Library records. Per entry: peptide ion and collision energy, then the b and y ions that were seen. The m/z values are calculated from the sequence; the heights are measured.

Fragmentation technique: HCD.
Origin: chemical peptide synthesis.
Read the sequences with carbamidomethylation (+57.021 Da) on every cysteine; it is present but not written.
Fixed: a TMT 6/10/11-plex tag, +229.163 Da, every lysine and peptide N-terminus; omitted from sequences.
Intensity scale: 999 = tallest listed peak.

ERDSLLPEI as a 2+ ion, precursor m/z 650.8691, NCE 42
BEGIN PEAKS
m/z 132.102 intensiteit 139 "y1"
m/z 261.145 intensiteit 139 "y2"
m/z 358.197 intensiteit 835 "y3"
m/z 359.190 intensiteit 999 "b4++"
m/z 415.732 intensiteit 696 "b5++"
m/z 471.281 intensiteit 51 "y4"
m/z 472.274 intensiteit 708 "b6++"
m/z 515.314 intensiteit 126 "b2"
m/z 520.801 intensiteit 303 "b7++"
m/z 585.322 intensiteit 253 "b8++"
m/z 630.341 intensiteit 215 "b3"
m/z 717.373 intensiteit 354 "b4"
m/z 786.424 intensiteit 139 "y7"
m/z 830.457 intensiteit 784 "b5"
m/z 942.525 intensiteit 63 "y8"
m/z 943.541 intensiteit 531 "b6"
m/z 1169.636 intensiteit 38 "b8"
END PEAKS

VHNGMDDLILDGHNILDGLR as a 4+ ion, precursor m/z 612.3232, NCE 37
BEGIN PEAKS
m/z 175.119 intensiteit 110 "y1"
m/z 233.652 intensiteit 170 "b2++"
m/z 288.203 intensiteit 10 "y2"
m/z 290.674 intensiteit 430 "b3++"
m/z 319.185 intensiteit 999 "b4++"
m/z 329.239 intensiteit 190 "b1"
m/z 345.224 intensiteit 519 "y3"
m/z 384.705 intensiteit 40 "b5++"
m/z 442.218 intensiteit 160 "b6++"
m/z 460.251 intensiteit 120 "y4"
m/z 466.298 intensiteit 300 "b2"
m/z 469.264 intensiteit 90 "y8++"
m/z 497.775 intensiteit 100 "y9++"
m/z 499.732 intensiteit 899 "b7++"
m/z 549.610 intensiteit 20 "b13+++"
m/z 555.289 intensiteit 80 "y10++"
m/z 556.274 intensiteit 260 "b8++"
m/z 573.336 intensiteit 260 "y5"
m/z 580.340 intensiteit 70 "b3"
m/z 587.624 intensiteit 20 "b14+++"
m/z 611.831 intensiteit 180 "y11++"
m/z 637.362 intensiteit 90 "b4"
m/z 668.373 intensiteit 110 "y12++"
m/z 686.420 intensiteit 180 "y6"
m/z 724.915 intensiteit 40 "y13++"
m/z 768.402 intensiteit 20 "b5"
m/z 782.428 intensiteit 30 "y14++"
m/z 800.462 intensiteit 370 "y7"
m/z 839.942 intensiteit 50 "y15++"
m/z 883.429 intensiteit 20 "b6"
m/z 937.521 intensiteit 40 "y8"
m/z 994.543 intensiteit 160 "y9"
m/z 998.456 intensiteit 80 "b7"
m/z 1109.570 intensiteit 180 "y10"
m/z 1111.540 intensiteit 70 "b8"
m/z 1222.654 intensiteit 150 "y11"
m/z 1224.624 intensiteit 40 "b9"
m/z 1335.738 intensiteit 40 "y12"
m/z 1337.708 intensiteit 20 "b10"
END PEAKS

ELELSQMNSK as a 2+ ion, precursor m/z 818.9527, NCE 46
BEGIN PEAKS
m/z 359.213 intensiteit 999 "b1"
m/z 376.276 intensiteit 220 "y1"
m/z 463.308 intensiteit 150 "y2"
m/z 472.297 intensiteit 410 "b2"
m/z 577.351 intensiteit 110 "y3"
m/z 601.339 intensiteit 729 "b3"
m/z 708.391 intensiteit 70 "y4"
m/z 714.424 intensiteit 160 "b4"
m/z 801.456 intensiteit 130 "b5"
m/z 923.482 intensiteit 30 "y6"
m/z 929.514 intensiteit 60 "b6"
END PEAKS

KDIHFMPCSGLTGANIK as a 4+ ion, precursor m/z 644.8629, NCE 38
BEGIN PEAKS
m/z 318.204 intensiteit 14 "b4+++"
m/z 351.731 intensiteit 116 "b2++"
m/z 367.227 intensiteit 116 "b5+++"
m/z 376.276 intensiteit 854 "y1"
m/z 408.273 intensiteit 43 "b3++"
m/z 410.907 intensiteit 87 "b6+++"
m/z 443.258 intensiteit 14 "b7+++"
m/z 476.803 intensiteit 405 "b4++"
m/z 489.360 intensiteit 275 "y2"
m/z 496.602 intensiteit 58 "b8+++"
m/z 525.612 intensiteit 14 "b9+++"
m/z 544.619 intensiteit 43 "b10+++"
m/z 550.337 intensiteit 608 "b5++"
m/z 603.403 intensiteit 304 "y3"
m/z 615.857 intensiteit 999 "b6++"
m/z 635.004 intensiteit 14 "b13+++"
m/z 664.383 intensiteit 43 "b7++"
m/z 674.440 intensiteit 101 "y4"
m/z 702.455 intensiteit 101 "b2"
m/z 731.461 intensiteit 232 "y5"
m/z 734.392 intensiteit 14 "b16+++"
m/z 744.399 intensiteit 87 "b8++"
m/z 787.915 intensiteit 58 "b9++"
m/z 816.426 intensiteit 319 "b10++"
m/z 832.509 intensiteit 130 "y6"
m/z 872.968 intensiteit 58 "b11++"
m/z 952.002 intensiteit 29 "b13++"
m/z 952.598 intensiteit 43 "b4"
m/z 1099.666 intensiteit 58 "b5"
m/z 1230.707 intensiteit 87 "b6"
END PEAKS

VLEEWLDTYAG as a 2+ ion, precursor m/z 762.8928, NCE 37
BEGIN PEAKS
m/z 147.076 intensiteit 20 "y2"
m/z 310.140 intensiteit 20 "y3"
m/z 329.239 intensiteit 90 "b1"
m/z 442.323 intensiteit 100 "b2"
m/z 571.365 intensiteit 210 "b3"
m/z 700.408 intensiteit 999 "b4"
m/z 886.487 intensiteit 929 "b5"
m/z 999.571 intensiteit 220 "b6"
m/z 1114.598 intensiteit 360 "b7"
m/z 1215.646 intensiteit 110 "b8"
END PEAKS

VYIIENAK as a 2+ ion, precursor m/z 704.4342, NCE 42
BEGIN PEAKS
m/z 329.239 intensiteit 999 "b1"
m/z 376.276 intensiteit 340 "y1"
m/z 447.313 intensiteit 220 "y2"
m/z 492.302 intensiteit 909 "b2"
m/z 561.356 intensiteit 240 "y3"
m/z 605.386 intensiteit 460 "b3"
m/z 690.398 intensiteit 200 "y4"
m/z 718.470 intensiteit 120 "b4"
m/z 803.482 intensiteit 150 "y5"
m/z 847.513 intensiteit 90 "b5"
m/z 916.567 intensiteit 60 "y6"
m/z 961.556 intensiteit 50 "b6"
m/z 1032.593 intensiteit 20 "b7"
m/z 1079.630 intensiteit 60 "y7"
END PEAKS

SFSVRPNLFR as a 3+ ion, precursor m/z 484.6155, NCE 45
BEGIN PEAKS
m/z 175.119 intensiteit 999 "y1"
m/z 317.202 intensiteit 440 "b1"
m/z 322.187 intensiteit 160 "y2"
m/z 323.687 intensiteit 40 "y5++"
m/z 401.738 intensiteit 20 "y6++"
m/z 403.740 intensiteit 130 "b5++"
m/z 435.271 intensiteit 130 "y3"
m/z 451.272 intensiteit 10 "y7++"
m/z 452.266 intensiteit 30 "b6++"
m/z 464.271 intensiteit 589 "b2"
m/z 494.788 intensiteit 40 "y8++"
m/z 509.288 intensiteit 270 "b7++"
m/z 549.314 intensiteit 200 "y4"
m/z 551.303 intensiteit 759 "b3"
m/z 568.322 intensiteit 30 "y9++"
m/z 646.367 intensiteit 739 "y5"
m/z 650.371 intensiteit 150 "b4"
m/z 903.525 intensiteit 10 "b6"
END PEAKS

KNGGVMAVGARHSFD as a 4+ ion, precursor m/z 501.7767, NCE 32
BEGIN PEAKS
m/z 134.045 intensiteit 109 "y1"
m/z 281.113 intensiteit 94 "y2"
m/z 294.218 intensiteit 31 "b1++"
m/z 379.750 intensiteit 16 "b3++"
m/z 395.186 intensiteit 62 "y7++"
m/z 408.261 intensiteit 187 "b4++"
m/z 444.720 intensiteit 47 "y8++"
m/z 457.795 intensiteit 905 "b5++"
m/z 500.634 intensiteit 281 "b11+++"
m/z 505.204 intensiteit 31 "y4"
m/z 523.315 intensiteit 859 "b6++"
m/z 546.320 intensiteit 297 "b12+++"
m/z 558.834 intensiteit 999 "b7++"
m/z 575.331 intensiteit 531 "b13+++"
m/z 608.368 intensiteit 47 "b8++"
m/z 624.354 intensiteit 47 "b14+++"
m/z 636.879 intensiteit 62 "b9++"
m/z 661.305 intensiteit 31 "y5"
m/z 672.397 intensiteit 31 "b10++"
m/z 732.342 intensiteit 31 "y6"
m/z 750.448 intensiteit 31 "b11++"
m/z 789.364 intensiteit 375 "y7"
m/z 888.432 intensiteit 94 "y8"
m/z 959.469 intensiteit 47 "y9"
END PEAKS

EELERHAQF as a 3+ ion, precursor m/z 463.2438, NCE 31
BEGIN PEAKS
m/z 166.086 intensiteit 270 "y1"
m/z 294.145 intensiteit 20 "y2"
m/z 359.213 intensiteit 90 "b1"
m/z 443.745 intensiteit 559 "b5++"
m/z 488.255 intensiteit 290 "b2"
m/z 512.275 intensiteit 999 "b6++"
m/z 547.793 intensiteit 989 "b7++"
m/z 601.339 intensiteit 100 "b3"
m/z 611.823 intensiteit 569 "b8++"
m/z 658.342 intensiteit 30 "y5"
m/z 730.382 intensiteit 130 "b4"
m/z 787.385 intensiteit 20 "y6"
m/z 886.483 intensiteit 140 "b5"
END PEAKS

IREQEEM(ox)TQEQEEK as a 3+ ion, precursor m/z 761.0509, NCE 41
BEGIN PEAKS
m/z 250.181 intensiteit 50 "b2++"
m/z 314.703 intensiteit 110 "b3++"
m/z 343.254 intensiteit 180 "b1"
m/z 376.276 intensiteit 999 "y1"
m/z 378.732 intensiteit 100 "b4++"
m/z 443.253 intensiteit 380 "b5++"
m/z 499.355 intensiteit 100 "b2"
m/z 505.318 intensiteit 899 "y2"
m/z 507.775 intensiteit 929 "b6++"
m/z 581.292 intensiteit 150 "b7++"
m/z 628.398 intensiteit 120 "b3"
m/z 631.816 intensiteit 50 "b8++"
m/z 634.361 intensiteit 839 "y3"
m/z 695.845 intensiteit 80 "b9++"
m/z 756.457 intensiteit 90 "b4"
m/z 762.419 intensiteit 529 "y4"
m/z 885.499 intensiteit 190 "b5"
m/z 891.462 intensiteit 430 "y5"
m/z 1014.542 intensiteit 370 "b6"
m/z 1019.521 intensiteit 260 "y6"
m/z 1120.568 intensiteit 70 "y7"
END PEAKS

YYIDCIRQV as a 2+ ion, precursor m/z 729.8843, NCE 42
BEGIN PEAKS
m/z 118.086 intensiteit 30 "y1"
m/z 393.234 intensiteit 729 "b1"
m/z 402.246 intensiteit 140 "y3"
m/z 515.330 intensiteit 70 "y4"
m/z 556.297 intensiteit 689 "b2"
m/z 607.315 intensiteit 120 "b7++"
m/z 669.381 intensiteit 320 "b3"
m/z 675.361 intensiteit 799 "y5"
m/z 784.408 intensiteit 999 "b4"
m/z 790.388 intensiteit 110 "y6"
m/z 903.472 intensiteit 120 "y7"
m/z 944.439 intensiteit 310 "b5"
m/z 1057.523 intensiteit 70 "b6"
m/z 1066.535 intensiteit 160 "y8"
END PEAKS

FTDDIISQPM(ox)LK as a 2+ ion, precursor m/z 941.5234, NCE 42
BEGIN PEAKS
m/z 376.276 intensiteit 310 "y1"
m/z 377.239 intensiteit 230 "b1"
m/z 478.286 intensiteit 70 "b2"
m/z 489.360 intensiteit 160 "y2"
m/z 593.313 intensiteit 280 "b3"
m/z 708.340 intensiteit 999 "b4"
m/z 733.448 intensiteit 30 "y4"
m/z 821.424 intensiteit 300 "b5"
m/z 934.508 intensiteit 140 "b6"
m/z 1021.540 intensiteit 80 "b7"
m/z 1149.599 intensiteit 50 "b8"
END PEAKS